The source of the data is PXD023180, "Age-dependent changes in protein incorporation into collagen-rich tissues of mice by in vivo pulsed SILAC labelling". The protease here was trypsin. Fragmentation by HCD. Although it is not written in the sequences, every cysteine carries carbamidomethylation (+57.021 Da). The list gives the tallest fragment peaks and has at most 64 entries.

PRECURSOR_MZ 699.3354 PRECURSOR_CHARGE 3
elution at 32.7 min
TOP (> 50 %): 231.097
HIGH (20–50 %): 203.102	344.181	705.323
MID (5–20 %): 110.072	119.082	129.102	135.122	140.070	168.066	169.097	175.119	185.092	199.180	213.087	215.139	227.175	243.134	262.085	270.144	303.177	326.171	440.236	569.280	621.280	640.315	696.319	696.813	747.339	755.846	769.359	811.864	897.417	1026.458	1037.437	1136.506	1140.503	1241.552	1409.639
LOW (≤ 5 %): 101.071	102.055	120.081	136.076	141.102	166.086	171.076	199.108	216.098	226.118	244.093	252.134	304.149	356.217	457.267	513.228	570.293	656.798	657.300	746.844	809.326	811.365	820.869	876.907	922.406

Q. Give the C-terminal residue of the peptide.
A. That is arginine (R).

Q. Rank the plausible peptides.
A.
1. TEILETPATNEQEAEHQR (0.99)

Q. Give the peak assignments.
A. 101.071 imm. Q; 102.055 imm. E; 110.072 imm. H; 141.102 internal PA-CO; 169.097 internal PA; 175.119 y1; 199.108 internal TP; 199.180 internal IL-CO; 203.102 a2; 213.087 b2-H2O; 215.139 internal EI-CO; 216.098 internal TN; 227.175 internal IL; 231.097 b2; 243.134 internal EI; 244.093 internal NE; 252.134 internal TPA-H2O; 270.144 internal TPA; 303.177 y2; 326.171 b3-H2O; 344.181 b3; 356.217 internal EIL; 440.236 y3; 457.267 b4; 513.228 internal PATNE; 569.280 y4; 621.280 y10^2; 640.315 y5; 656.798 y11^2; 657.300 y11^2 M+1; 696.319 y12-H2O^2; 696.813 y12-NH3^2; 705.323 y12^2; 746.844 y13-H2O^2; 747.339 y13-NH3^2; 755.846 y13^2; 769.359 y6; 811.365 y14-H2O^2; 811.864 y14-H2O^2 M+1; 876.907 y15^2; 897.417 y7; 1026.458 y8; 1140.503 y9; 1241.552 y10; 1409.639 y12